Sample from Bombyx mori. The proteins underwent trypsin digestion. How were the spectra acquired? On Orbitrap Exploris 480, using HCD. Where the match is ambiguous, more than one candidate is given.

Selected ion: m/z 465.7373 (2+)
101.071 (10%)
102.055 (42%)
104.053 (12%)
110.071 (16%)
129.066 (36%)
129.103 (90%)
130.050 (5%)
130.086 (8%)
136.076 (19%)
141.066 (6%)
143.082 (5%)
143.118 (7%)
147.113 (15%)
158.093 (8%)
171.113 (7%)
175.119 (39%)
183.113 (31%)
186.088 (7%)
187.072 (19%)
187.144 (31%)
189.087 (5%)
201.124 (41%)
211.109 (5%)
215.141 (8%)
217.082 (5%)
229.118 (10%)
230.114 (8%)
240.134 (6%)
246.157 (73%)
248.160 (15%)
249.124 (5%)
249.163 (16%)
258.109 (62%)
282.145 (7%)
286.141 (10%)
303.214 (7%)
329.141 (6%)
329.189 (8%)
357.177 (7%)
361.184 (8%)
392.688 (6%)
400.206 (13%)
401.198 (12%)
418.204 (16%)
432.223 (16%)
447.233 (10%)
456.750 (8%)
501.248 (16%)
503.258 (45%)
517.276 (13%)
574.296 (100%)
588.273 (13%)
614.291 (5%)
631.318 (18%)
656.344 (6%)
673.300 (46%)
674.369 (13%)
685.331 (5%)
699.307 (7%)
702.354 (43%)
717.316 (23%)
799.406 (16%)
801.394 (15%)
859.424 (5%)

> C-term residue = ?
Arginine [R].

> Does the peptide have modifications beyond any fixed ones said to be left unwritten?
No modification to report.

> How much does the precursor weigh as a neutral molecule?
Neutral mass = 2 × (m/z − 1.00728) = 929.460 Da.

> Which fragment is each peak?
ion	m/z
y1	175.12
y2	246.16
y3	361.18
y4	432.22
y5	503.26
y6	574.30
y9	859.42
b2	129.07
b3	258.11
b4	357.18
y1-17	158.09
y7-17	656.34
a2	101.07
a3	230.11
internal-GEV	286.14
immonium E	102.06

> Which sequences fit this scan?
AGEVAAADAR - 0.99

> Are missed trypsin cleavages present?
It has none.

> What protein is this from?
Dynactin subunit 2 (101735731, A0A8R1WKY0), residues 244 to 253.